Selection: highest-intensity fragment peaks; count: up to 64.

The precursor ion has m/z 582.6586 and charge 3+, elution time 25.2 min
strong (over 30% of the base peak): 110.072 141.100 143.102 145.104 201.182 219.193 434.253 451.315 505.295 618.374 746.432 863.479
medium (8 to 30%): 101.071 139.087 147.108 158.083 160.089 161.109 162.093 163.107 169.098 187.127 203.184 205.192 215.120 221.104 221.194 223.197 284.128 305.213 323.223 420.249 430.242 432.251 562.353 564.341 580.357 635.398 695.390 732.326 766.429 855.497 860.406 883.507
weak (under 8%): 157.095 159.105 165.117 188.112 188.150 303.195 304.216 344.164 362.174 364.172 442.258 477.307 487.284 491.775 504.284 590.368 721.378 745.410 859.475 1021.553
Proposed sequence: [iTRAQ8plex]-EAIQHPADEK[iTRAQ8plex]
P(correct): 0.99
Modified residues: an iTRAQ 8-plex tag on the N-terminus and an iTRAQ 8-plex tag on K10; Theoretical neutral mass: 1744.9569 Da; Error: -1.7 ppm; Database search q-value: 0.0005; Source protein: CYFIP-related Rac1 interactor B (CYRIB, Q9NUQ9); Protein positions: 65-74; Residues the ladder does not order: none
Annotation: Imm-Q at 101.071 | Imm-H at 110.072 | int(PA) at 169.098 | tag ion at 305.213 | y_5++ at 432.251 | b_1+ at 434.253 | b_5++ at 442.258 | y_1+ at 451.315 | a_2+ at 477.307 | b_2-H2O+ at 487.284 | y_6-H2O++ at 491.775 | b_2+ at 505.295 | y_2-H2O+ at 562.353 | y_2+ at 580.357 | b_3+ at 618.374 | y_3+ at 695.390 | b_4+ at 746.432 | y_4+ at 766.429 | a_5+ at 855.497 | y_5+ at 863.479 | b_5+ at 883.507

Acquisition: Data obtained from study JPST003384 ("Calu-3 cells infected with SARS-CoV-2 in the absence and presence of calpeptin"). organism=Homo sapiens. The sample: strain: Calu-3; material: cells. The peptides result from digestion with trypsin. The measurements were made on TripleTOF 5600.